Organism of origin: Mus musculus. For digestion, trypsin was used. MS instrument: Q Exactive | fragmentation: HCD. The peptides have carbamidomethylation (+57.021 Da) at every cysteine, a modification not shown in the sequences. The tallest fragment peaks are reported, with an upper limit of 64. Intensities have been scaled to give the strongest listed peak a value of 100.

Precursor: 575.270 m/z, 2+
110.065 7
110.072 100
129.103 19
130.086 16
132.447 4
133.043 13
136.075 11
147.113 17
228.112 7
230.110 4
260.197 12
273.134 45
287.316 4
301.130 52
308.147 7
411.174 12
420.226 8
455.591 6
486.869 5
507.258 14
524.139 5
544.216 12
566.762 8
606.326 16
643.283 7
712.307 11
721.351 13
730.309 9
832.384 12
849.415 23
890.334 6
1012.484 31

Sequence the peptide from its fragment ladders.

The precursor appears at m/z 575.270 with charge 2+; its neutral mass is 1148.525 Da.

Beginning at water plus a proton (19.018), read the y ions from the C-terminus:
y1 147.113: +128.095 = K
y2 260.197: +113.084 = L/I
y3 420.226: +160.029 = C(+57.02)
y4 507.258: +87.032 = S
y5 606.326: +99.068 = V
y6 721.351: +115.025 = D
y7 849.415: +128.064 = Q
y8 1012.484: +163.069 = Y
Spacing between the final y ion and MH+: 137.05 = H

b ladder, starting at 1.007 for a proton, read from the N-terminus:
b2 301.130: +300.123 = a mass that would fit H + Y, or N + W
b4 544.216: +243.086 = a mass that would fit D + Q, or E + N, or G + W
b5 643.283: +99.067 = V
b6 730.309: +87.026 = S
b7 890.334: +160.025 = C(+57.02)
Going from the last b ion to the whole peptide (MH+ minus water): 241.19 = a mass that would fit K + L/I

Peptide matched to the spectrum: HYQDVSCLK, computed mass 1148.528 Da. These steps cannot tell L from I.

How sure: 0.99
Assignments:
110.072 → imm H
129.103 → y1-H2O
130.086 → y1-NH3
133.043 → imm C(cam)
136.075 → imm Y
147.113 → y1
260.197 → y2
273.134 → a2
301.130 → b2
411.174 → b3-H2O
420.226 → y3
507.258 → y4
544.216 → b4
566.762 → p-NH3^2
606.326 → y5
643.283 → b5
712.307 → b6-H2O
721.351 → y6
730.309 → b6
832.384 → y7-NH3
849.415 → y7
890.334 → b7
1012.484 → y8